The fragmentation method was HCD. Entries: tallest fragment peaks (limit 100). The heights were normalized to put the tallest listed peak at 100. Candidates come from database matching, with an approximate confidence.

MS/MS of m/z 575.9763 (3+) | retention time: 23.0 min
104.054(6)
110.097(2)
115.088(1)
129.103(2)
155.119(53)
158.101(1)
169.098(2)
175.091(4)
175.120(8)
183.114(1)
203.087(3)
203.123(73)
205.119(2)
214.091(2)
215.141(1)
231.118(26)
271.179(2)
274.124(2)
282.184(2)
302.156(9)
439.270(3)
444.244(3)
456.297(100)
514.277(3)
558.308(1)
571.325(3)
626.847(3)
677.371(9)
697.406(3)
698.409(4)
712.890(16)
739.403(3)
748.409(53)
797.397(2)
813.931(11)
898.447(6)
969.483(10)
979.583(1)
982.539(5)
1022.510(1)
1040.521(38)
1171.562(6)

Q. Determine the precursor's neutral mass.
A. Mass (neutral) 1724.907 Da, computed as (m/z − 1.00728) × 3.

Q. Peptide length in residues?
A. Residue count: 16.

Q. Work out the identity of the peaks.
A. 104.054 is imm(M), 169.098 is PA internal, 175.091 is MA-CO internal, 175.120 is y1, 203.087 is MA internal, 203.123 is a2, 231.118 is b2, 271.179 is y2-NH3, 274.124 is MAA internal, 282.184 is PAL internal, 302.156 is b3, 439.270 is y4-NH3, 456.297 is y4, 571.325 is y5, 626.847 is y11^2+, 677.371 is y12^2+, 712.890 is y13^2+, 739.403 is y14-H2O^2+, 748.409 is y14^2+, 813.931 is y15^2+, 982.539 is y9

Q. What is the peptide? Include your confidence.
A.
1. VMAATNRPNSIDPALR (prob. 99%)

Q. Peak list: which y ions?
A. y1, y4, y5, y9, y11, y12, y13, y14 and y15.